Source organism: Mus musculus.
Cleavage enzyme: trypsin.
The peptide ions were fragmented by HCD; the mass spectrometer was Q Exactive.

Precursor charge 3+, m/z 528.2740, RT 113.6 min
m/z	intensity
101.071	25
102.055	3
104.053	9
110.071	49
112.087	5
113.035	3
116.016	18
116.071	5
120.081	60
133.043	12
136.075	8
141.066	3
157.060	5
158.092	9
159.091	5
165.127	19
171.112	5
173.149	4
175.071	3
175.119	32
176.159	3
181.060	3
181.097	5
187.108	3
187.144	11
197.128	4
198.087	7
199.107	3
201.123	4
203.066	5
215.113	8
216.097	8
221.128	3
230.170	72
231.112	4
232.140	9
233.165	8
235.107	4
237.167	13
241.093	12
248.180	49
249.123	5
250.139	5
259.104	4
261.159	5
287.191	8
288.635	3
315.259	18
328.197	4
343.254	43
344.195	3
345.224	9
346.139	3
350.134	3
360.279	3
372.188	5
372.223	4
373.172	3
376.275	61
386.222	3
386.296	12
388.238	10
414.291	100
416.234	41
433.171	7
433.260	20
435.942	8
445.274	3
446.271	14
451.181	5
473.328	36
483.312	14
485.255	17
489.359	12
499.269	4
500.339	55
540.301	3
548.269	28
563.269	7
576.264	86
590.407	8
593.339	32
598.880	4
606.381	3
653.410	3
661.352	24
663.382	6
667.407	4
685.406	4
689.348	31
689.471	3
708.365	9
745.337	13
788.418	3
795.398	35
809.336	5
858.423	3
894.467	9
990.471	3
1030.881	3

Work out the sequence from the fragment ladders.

Converting the precursor at m/z 528.2740 (3+) to neutral mass gives 1581.800 Da.

The y series is read from the C-terminus and starts from water plus a proton (19.018):
y1 175.119: +156.101 = R
y2 232.140: +57.021 = G
y3 345.224: +113.084 = L/I
y4 446.271: +101.047 = T
y5 593.339: +147.068 = F
y6 708.365: +115.026 = D
y7 795.398: +87.033 = S
y8 894.467: +99.069 = V
MH+ exceeds the last y ion by 688.34, corresponding to a gap, left open

b ions read from the N-terminal end; the starting point is a proton (1.007):
b1 287.191: +286.184 = G with the terminal +229.16
b2 416.234: +129.043 = E
b3 576.264: +160.030 = C(+57.02)
b4 689.348: +113.084 = L/I
b5 788.418: +99.070 = V
b7 990.471: +202.053 = a gap, perhaps D + S

We match the spectrum to (tmt)-GEC(cam)IVSDFTIGR, calculated mass 1581.802 Da. The ladders do not distinguish L from I.

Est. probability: 99%
Assignments: 175.119 (y1), 232.140 (y2), 345.224 (y3), 446.271 (y4), 593.339 (y5), 708.365 (y6), 795.398 (y7), 894.467 (y8), 287.191 (b1), 416.234 (b2), 576.264 (b3), 689.348 (b4), 788.418 (b5), 990.471 (b7), 158.092 (y1-NH3), 215.113 (y2-NH3), 328.197 (y3-NH3), 388.238 (a2), 548.269 (a3), 661.352 (a4), 350.134 (internal SDF), 451.181 (internal SDFT), 102.055 (E immonium), 112.087 (R-NH3 immonium), 120.081 (F immonium), 133.043 (C(cam) immonium), 230.170 (tag ion)